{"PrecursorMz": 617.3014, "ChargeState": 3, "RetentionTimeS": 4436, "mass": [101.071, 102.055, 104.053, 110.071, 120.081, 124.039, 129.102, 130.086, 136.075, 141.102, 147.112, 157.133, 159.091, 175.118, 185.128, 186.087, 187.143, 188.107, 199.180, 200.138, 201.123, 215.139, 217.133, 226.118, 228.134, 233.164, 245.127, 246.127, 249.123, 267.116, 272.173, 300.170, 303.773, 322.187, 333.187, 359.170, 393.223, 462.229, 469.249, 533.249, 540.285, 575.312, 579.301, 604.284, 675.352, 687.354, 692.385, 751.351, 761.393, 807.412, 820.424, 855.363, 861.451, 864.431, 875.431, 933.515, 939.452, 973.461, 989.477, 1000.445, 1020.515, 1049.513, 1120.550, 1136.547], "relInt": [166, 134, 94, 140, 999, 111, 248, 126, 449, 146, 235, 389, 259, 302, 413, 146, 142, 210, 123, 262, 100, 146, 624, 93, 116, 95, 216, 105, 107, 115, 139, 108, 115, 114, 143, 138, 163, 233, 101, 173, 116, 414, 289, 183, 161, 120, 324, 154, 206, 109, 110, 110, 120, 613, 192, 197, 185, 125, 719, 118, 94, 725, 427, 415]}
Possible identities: {"VEWQDNTILFAGGM(ox)PR": "very likely"}
Formula: C82H124N22O25S; Calculated monoisotopic mass: 1848.8829 Da; Mass error: -0.3 ppm; Matched intensity: 27%; Cleavages seen: 6 of 15; From protein: Lethal(2) giant larvae protein homolog 1-like isoform X1 (LOC116296285, A0A6P8I5D4); Order taken from the database: V1-I8, G12-M14
Fragment annotation: y1 175.118, y2 272.173, y5 533.249, y6 604.284, y7 751.351, y8 864.431, y5-CH4SO 469.249, y6-CH4SO 540.285, y7-CH4SO 687.354, b7-H2O 855.363, a2 201.123, internal AGG 186.087, imm. Q 101.071, imm. E 102.055, imm. M 104.053, imm. F 120.081, imm. W 159.091

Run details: This one is from Actinia fragacea. The digestion used trypsin. Mass spectrometer: Q Exactive HF.